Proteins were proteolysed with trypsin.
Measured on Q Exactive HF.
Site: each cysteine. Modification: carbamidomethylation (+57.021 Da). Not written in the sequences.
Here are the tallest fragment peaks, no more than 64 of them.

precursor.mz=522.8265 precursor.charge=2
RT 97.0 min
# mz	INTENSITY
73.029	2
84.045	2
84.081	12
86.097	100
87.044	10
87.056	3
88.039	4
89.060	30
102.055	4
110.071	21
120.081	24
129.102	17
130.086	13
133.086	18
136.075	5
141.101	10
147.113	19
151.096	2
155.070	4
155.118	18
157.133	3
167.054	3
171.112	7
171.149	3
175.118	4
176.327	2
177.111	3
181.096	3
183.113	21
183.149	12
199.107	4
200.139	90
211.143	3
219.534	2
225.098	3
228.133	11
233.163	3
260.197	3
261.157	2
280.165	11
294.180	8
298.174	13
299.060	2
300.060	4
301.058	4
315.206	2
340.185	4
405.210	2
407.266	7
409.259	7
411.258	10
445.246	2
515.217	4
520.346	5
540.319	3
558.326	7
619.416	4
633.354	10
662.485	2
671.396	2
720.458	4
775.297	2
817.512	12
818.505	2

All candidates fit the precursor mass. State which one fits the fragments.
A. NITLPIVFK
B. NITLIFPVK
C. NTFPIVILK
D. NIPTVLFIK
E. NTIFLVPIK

It is D, NIPTVLFIK. The b and y ions that match come to 5 for A, 4 for B, 2 for C, 9 for D and 2 for E.

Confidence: very strong
Annotation: imm K-NH3 = 84.081 | imm L/I = 86.097 | a1 = 87.056 | imm F = 120.081 | y1-H2O = 129.102 | y1-NH3 = 130.086 | y1 = 147.113 | PT-CO internal = 171.112 | PT-H2O internal = 181.096 | IP-CO internal = 183.149 | PT internal = 199.107 | a2 = 200.139 | IP internal = 211.143 | b2 = 228.133 | LF-CO internal = 233.163 | y2 = 260.197 | LF internal = 261.157 | PTV-H2O internal = 280.165 | PTV internal = 298.174 | y3 = 407.266 | y7²⁺ = 409.259 | IPTV internal = 411.258 | y4 = 520.346 | PTVLF internal = 558.326 | y5 = 619.416 | y6 = 720.458 | y7 = 817.512 | y7 M+1 = 818.505